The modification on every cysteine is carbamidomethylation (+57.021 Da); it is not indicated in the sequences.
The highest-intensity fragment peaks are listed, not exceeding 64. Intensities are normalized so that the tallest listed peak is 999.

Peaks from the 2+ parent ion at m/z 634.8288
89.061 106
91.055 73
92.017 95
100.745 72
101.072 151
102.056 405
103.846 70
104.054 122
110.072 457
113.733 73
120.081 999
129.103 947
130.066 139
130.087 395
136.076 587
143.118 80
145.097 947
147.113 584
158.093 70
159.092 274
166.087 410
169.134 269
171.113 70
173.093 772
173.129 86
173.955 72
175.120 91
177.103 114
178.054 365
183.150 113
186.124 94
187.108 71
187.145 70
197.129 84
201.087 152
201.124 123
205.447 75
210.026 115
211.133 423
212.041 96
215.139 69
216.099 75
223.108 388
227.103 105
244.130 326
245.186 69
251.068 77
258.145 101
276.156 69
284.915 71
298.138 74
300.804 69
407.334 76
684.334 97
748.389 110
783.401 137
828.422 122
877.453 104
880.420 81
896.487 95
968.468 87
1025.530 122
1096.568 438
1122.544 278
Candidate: TAAEIVSWLEK with a sodium ion in place of a proton (+21.982 Da); the site is not settled, very likely, 90%
Neutral mass: 1267.643 Da
Peak assignments:
102.056 E immonium
129.103 y1-H2O
130.087 y1-NH3
145.097 a2
147.113 y1
159.092 W immonium
173.093 b2
244.130 b3
298.138 y2
684.334 y5
783.401 y6
896.487 y7
1025.530 y8
1096.568 y9
1122.544 b10

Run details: The digestion used trypsin. Acquired on Q Exactive.